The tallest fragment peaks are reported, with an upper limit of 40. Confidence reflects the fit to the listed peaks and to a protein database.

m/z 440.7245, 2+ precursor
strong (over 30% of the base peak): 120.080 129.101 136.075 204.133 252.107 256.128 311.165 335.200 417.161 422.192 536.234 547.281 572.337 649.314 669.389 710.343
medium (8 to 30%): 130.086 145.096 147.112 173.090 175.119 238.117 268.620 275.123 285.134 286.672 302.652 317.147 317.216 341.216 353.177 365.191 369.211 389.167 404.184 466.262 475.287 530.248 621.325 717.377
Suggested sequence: YGGVIDEK, good
Chemical formula: C39H61N9O14
Calculated monoisotopic mass: 879.4338 Da
Precursor mass error: +0.7 ppm
Share of listed intensity explained: 15%
Protein: Transcription initiation factor TFIID subunit 5 (CELE_K09E9.3, A0A5E4LZ74)
Residues: 163-170
Order taken from the database: G2-E7
Fragment matches: 147.112 -> y_1 | 717.377 -> y_7 | 129.101 -> y_1-H2O | 130.086 -> y_1-NH3 | 136.075 -> imm. Y

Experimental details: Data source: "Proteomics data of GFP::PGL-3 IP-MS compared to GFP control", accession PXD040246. The biological material was derived from Caenorhabditis elegans. Sample conditions: material: embryos; treatment: heat stress (26 °C); extract: GFP-Trap immunoprecipitation. Proteins were cut into peptides with trypsin. Instrument used: Orbitrap Exploris 480. Fragmentation used: HCD.